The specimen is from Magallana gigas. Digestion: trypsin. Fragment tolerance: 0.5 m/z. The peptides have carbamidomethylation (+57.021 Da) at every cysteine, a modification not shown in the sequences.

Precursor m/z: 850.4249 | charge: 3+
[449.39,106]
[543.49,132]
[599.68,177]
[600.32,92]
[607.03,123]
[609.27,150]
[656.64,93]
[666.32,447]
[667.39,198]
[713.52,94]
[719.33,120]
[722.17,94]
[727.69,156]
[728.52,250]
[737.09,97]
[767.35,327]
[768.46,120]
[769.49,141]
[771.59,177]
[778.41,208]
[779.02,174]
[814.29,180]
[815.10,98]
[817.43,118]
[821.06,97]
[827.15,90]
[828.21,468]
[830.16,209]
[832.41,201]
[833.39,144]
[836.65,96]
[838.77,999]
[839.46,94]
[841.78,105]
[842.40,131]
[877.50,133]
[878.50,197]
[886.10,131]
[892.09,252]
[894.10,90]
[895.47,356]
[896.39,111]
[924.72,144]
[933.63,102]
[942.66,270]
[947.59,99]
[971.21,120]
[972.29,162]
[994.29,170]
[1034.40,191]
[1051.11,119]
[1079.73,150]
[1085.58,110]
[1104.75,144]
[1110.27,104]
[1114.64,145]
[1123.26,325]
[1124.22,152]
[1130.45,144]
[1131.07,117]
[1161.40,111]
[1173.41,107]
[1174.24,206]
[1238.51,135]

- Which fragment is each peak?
  449.39 -> y5; 609.27 -> y6; 666.32 -> y7; 767.35 -> y8; 895.47 -> y9; 994.29 -> y10; 1238.51 -> y12; 838.77 -> y16²⁺; 1085.58 -> b9; 543.49 -> b9²⁺; 656.64 -> b11²⁺; 778.41 -> b13²⁺; 828.21 -> b14²⁺; 892.09 -> b15²⁺; 942.66 -> b16²⁺; 971.21 -> b17²⁺; 1051.11 -> b18²⁺; 1079.73 -> b19²⁺; 1123.26 -> b20²⁺; 667.39 -> y7 isotope; 768.46 -> y8 isotope; 896.39 -> y9 isotope

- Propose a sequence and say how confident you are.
  ICKENEVVLLIDEVQTGCGSTGK - 99%